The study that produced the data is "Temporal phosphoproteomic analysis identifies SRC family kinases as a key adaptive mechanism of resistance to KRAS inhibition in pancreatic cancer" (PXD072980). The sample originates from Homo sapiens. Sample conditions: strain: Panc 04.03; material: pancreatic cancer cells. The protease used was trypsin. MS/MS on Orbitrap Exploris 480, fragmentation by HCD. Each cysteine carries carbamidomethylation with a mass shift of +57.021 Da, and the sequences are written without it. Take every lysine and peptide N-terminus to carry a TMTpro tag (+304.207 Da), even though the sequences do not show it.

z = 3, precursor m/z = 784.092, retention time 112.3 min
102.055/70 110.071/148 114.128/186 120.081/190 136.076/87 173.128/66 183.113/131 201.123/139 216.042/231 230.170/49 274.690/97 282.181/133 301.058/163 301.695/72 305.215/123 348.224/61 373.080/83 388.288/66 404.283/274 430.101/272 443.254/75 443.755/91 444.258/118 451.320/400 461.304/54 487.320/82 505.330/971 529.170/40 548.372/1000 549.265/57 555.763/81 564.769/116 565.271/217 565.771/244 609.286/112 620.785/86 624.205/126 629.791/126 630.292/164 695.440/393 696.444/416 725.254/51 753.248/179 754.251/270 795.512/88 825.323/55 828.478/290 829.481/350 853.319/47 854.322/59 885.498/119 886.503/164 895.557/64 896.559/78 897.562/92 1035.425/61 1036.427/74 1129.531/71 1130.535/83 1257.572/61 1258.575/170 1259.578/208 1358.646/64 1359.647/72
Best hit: VTPPEGY[Phospho]EVVTVFPK, 99%
PTMs: phosphorylation on Y7
Elemental formula: C95[13C]14H171N18[15N]4O32P
Theoretical neutral mass: 2349.2518 Da
Bonds covered: 9 of 14
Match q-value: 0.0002
Observed mass: 2349.254 Da
Identified fragments:
451.32,y1
548.37,y2
274.69,y2^2
695.44,y3
348.22,y3^2
895.56,y5
404.28,b1
505.33,b2
828.48,b5
885.50,b6
1257.57,b8
487.32,b2-H2O
430.10,int. EGY[Phospho]
529.17,int. GY[Phospho]EV
624.21,int. PPEGY[Phospho]
753.25,int. PPEGY[Phospho]E
102.06,immonium E
120.08,immonium F
136.08,immonium Y
216.04,immonium Y(ph)
305.22,tag ion